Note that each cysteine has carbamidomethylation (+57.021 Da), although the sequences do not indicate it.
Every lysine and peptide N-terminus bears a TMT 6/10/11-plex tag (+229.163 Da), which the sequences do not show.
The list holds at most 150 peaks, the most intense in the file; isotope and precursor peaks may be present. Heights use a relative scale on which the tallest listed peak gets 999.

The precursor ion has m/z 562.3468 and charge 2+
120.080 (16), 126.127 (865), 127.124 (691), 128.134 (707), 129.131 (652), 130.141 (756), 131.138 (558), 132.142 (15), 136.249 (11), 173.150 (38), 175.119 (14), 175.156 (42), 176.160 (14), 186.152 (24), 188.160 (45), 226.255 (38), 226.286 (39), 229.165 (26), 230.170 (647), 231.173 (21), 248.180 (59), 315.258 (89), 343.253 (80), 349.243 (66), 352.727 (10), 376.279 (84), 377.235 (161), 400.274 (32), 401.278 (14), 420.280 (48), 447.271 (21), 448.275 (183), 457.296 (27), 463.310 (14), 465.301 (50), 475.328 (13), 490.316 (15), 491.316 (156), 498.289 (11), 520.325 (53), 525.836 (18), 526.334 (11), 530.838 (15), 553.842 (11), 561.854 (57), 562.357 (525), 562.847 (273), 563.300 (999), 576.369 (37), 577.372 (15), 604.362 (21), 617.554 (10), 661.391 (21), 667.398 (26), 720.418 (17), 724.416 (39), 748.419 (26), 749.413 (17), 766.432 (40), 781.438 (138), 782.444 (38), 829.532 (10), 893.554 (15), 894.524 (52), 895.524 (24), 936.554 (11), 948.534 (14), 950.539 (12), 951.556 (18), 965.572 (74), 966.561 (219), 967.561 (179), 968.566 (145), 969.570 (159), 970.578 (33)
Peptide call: LGGFGSK
How sure: 0.99
Modified residues: only the fixed ones | Formula: C46[13C]8H88N10[15N]2O13 | Theoretical neutral mass: 1122.6803 Da | Matched intensity: 59% | Cleavages seen: 6 of 6 | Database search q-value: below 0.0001
Identified fragments:
120.080 → immonium F
126.127 → reporter
127.124 → reporter
128.134 → reporter
129.131 → reporter
130.141 → reporter
131.138 → reporter
132.142 → reporter 13C
230.170 → tag ion
231.173 → tag ion 13C
315.258 → a1
343.253 → b1
376.279 → y1
400.274 → b2
401.278 → b2 13C
457.296 → b3
463.310 → y2
520.325 → y3
553.842 → precursor-NH3++
576.369 → a4
577.372 → a4 13C
604.362 → b4
661.391 → b5
667.398 → y4
720.418 → a6
724.416 → y5
748.419 → b6
781.438 → y6
782.444 → y6 13C

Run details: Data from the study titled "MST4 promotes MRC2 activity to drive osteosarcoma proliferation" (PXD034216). Organism(s): Homo sapiens. Sample details: strain: SaOS-2; material: osteosarcoma cells; tmt mix: MST4 overexpression and empty vector control, three replicates each. The proteins were cleaved with trypsin. The spectra come from Orbitrap Fusion, and fragmentation was by HCD.